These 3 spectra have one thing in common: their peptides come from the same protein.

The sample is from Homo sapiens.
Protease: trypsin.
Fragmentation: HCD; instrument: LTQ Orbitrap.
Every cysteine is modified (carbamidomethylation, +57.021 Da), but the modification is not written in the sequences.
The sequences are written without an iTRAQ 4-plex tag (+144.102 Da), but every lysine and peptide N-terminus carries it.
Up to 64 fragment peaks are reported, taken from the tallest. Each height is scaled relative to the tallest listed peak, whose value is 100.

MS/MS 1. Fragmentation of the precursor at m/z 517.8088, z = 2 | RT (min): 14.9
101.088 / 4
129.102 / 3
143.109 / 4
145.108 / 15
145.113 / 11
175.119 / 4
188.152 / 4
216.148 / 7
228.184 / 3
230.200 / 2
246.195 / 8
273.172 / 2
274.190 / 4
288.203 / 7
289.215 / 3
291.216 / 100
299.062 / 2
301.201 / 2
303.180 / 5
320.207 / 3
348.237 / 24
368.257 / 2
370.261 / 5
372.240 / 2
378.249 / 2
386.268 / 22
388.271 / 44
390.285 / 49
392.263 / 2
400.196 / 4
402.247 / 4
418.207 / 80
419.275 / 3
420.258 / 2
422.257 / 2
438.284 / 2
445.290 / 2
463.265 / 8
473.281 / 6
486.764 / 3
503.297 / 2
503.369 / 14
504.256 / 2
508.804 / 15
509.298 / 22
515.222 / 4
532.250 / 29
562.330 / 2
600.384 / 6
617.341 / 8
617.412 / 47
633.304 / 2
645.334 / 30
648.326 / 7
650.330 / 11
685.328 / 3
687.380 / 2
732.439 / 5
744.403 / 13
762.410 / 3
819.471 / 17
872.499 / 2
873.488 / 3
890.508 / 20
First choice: ASDNLVK [secure]
Peak labels: y1 at 291.216, b3 at 418.207, y2 at 390.285, y4 at 617.412, b5 at 645.334, b4 at 532.250, precursor-NH3++ at 509.298, y6 at 819.471, precursor-H2O++ at 508.804, y3 at 503.369, b6 at 744.403, a5 at 617.341, b1 at 216.148, y4-NH3 at 600.384, y5 at 732.439, b2 at 303.180, b3-H2O at 400.196, a1 at 188.152, b4-NH3 at 515.222, y1-NH3 at 274.190, a4 at 504.256

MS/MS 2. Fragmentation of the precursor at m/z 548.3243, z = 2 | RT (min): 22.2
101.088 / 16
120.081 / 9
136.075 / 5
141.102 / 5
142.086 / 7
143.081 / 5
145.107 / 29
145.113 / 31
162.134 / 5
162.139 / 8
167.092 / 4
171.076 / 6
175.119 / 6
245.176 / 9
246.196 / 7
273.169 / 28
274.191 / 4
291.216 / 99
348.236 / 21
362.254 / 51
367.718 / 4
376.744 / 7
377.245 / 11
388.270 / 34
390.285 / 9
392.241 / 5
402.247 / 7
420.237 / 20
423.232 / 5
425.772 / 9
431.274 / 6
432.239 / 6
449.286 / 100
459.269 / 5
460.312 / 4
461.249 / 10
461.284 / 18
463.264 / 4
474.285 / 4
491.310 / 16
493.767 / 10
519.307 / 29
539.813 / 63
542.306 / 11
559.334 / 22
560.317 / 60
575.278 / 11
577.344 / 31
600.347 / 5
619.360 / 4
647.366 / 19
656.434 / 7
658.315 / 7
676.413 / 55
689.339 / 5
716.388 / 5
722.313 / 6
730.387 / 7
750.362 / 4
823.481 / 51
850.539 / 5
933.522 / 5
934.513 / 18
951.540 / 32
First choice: QFVQSAK [secure]
Peak labels: y3 at 449.286, y1 at 291.216, precursor-NH3++ at 539.813, y4-NH3 at 560.317, y5 at 676.413, y6 at 823.481, y2 at 362.254, y4 at 577.344, b3 at 519.307, b1 at 273.169, y4-H2O at 559.334, b2 at 420.237, b4 at 647.366, a3 at 491.310, a1 at 245.176, imm(F) at 120.081, y3-H2O at 431.274, b5-H2O at 716.388, a2 at 392.241, y1-NH3 at 274.191

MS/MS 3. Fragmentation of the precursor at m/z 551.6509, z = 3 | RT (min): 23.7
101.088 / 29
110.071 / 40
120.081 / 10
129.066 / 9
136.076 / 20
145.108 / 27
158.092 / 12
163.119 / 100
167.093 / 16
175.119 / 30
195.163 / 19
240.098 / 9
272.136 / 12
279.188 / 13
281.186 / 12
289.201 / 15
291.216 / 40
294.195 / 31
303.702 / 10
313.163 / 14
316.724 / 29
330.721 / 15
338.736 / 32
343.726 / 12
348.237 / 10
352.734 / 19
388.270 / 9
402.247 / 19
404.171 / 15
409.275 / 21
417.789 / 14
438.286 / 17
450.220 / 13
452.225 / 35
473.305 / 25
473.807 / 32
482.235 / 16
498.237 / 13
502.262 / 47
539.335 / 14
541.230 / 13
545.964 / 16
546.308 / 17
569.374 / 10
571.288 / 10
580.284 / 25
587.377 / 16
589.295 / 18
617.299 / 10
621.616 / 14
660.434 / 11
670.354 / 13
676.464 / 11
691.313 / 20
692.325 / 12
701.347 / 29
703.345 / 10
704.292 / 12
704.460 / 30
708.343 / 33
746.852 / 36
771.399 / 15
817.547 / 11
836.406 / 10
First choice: KSTVLQQQYNR [secure]
Peak labels: y3 at 452.225, y5 at 708.343, b3-H2O++ at 294.195, b4 at 704.460, y1 at 175.119, whole tag at 145.108, b6++ at 473.305, y4 at 580.284, b5++ at 409.275, y5-NH3 at 691.313, imm(Y) at 136.076, b4++ at 352.734, precursor-NH3+++ at 545.964, b3-H2O at 587.377, y2-NH3 at 272.136, b4-H2O++ at 343.726, y1-NH3 at 158.092, a4 at 676.464, b5 at 817.547, y6 at 836.406

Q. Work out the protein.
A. Talin-1 (TLN1, Q9Y490).